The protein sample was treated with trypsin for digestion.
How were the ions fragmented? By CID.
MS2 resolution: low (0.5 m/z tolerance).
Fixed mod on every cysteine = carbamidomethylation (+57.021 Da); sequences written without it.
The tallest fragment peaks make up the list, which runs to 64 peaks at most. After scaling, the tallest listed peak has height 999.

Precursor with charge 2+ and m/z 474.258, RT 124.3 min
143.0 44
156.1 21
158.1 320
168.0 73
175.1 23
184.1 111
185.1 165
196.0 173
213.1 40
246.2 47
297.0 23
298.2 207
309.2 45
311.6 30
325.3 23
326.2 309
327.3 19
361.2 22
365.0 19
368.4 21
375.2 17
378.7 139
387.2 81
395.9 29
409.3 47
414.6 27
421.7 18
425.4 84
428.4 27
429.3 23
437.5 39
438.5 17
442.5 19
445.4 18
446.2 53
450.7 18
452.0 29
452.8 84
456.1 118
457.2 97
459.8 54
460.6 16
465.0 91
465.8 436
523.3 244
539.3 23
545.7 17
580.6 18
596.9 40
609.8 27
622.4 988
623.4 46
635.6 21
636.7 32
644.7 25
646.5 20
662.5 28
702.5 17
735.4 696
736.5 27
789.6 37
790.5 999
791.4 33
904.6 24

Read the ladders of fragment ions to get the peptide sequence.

The neutral mass calculated from the precursor m/z 474.258 and charge 2+ is 946.501 Da.

y series (read from the C-terminus; start 19.018, water plus a proton):
y1 175.1: +156.1 = R
y2 246.2: +71.1 = A
y3 409.3: +163.1 = Y
y4 523.3: +114.0 = N
y5 622.4: +99.1 = V
y6 735.4: +113.0 = L/I
Whole peptide (MH+) minus the last y ion: 212.1 = a gap that may be D + P, or L/I + V (this step gives no order)

b ladder, read from the N-terminal end, beginning with a proton (1.007):
b? 213.1: +212.1 = a gap that may be D + P, or L/I + V (this step gives no order)
b? 326.2: +113.1 = L/I
b? 425.4: +99.2 = V
b? 539.3: +113.9 = N
End of the b ladder to MH+ - H2O: 390.2 = a gap, not read here

That gives [212.1 Da]LVNYAR; these steps do not settle the rest. Each L may be isoleucine.

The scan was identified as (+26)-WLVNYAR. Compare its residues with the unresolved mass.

212.1 = (+26)-W (calculated 212.095)
Peptide mass: 946.502 Da (calculated).

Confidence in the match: very likely
Ions assigned:
y1 +R 175.1
y2 +A 246.2
y3 +Y 409.3
y4 +N 523.3
y5 +V 622.4
y6 +L 735.4
y6++ 368.4
b1 +(+26)-W 213.1
b2 +L 326.2
b3 +V 425.4
b4 +N 539.3
a1 185.1
a2 298.2
y5 isotope 623.4
y6 isotope 736.5